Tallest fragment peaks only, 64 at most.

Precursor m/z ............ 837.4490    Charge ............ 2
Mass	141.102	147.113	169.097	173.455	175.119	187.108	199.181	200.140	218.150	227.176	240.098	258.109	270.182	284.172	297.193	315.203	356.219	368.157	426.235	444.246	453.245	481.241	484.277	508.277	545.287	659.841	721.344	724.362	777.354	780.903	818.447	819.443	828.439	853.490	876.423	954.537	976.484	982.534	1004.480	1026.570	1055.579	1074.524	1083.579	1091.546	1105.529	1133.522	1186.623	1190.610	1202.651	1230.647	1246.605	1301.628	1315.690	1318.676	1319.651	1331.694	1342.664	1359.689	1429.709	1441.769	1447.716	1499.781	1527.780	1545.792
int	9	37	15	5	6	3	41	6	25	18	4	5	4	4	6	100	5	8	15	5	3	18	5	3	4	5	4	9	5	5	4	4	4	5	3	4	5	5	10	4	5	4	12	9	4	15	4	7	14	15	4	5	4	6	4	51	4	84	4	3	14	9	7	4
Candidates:
1) LIEQVNRETFEPAK - 0.99
Mods: none | Precursor error: +3.0 ppm | Bond coverage: 12 of 13 | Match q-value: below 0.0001 | Organism: Fusobacterium nucleatum | Residues whose order the peaks leave open: N6-R7
Assignments:
141.102	PA-CO internal
147.113	y1
169.097	PA internal
199.181	a2
200.140	y2-H2O
218.150	y2
227.176	b2
240.098	EQ-H2O internal
258.109	EQ internal
297.193	y3-H2O
315.203	y3
356.219	b3
426.235	y4-H2O
444.246	y4
484.277	b4
659.841	y11++
724.362	y12++
780.903	y13++
828.439	parent-H2O++
853.490	b7
954.537	a8
982.534	b8
1055.579	a9
1074.524	y9-NH3
1083.579	b9
1091.546	y9
1190.610	y10
1202.651	a10
1230.647	b10
1318.676	y11
1331.694	a11
1342.664	b11-NH3
1359.689	b11
1429.709	y12-H2O
1447.716	y12
1499.781	a13
1527.780	b13

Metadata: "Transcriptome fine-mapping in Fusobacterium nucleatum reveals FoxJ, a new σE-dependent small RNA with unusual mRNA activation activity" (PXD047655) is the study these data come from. The sample was taken from Fusobacterium nucleatum subsp. nucleatum ATCC 23726. Conditions of this sample: strain: ATCC 23726; material: cells; genome: NZ_CP028109.1. For digestion, trypsin was used. Instrument and fragmentation method: Orbitrap Fusion, HCD.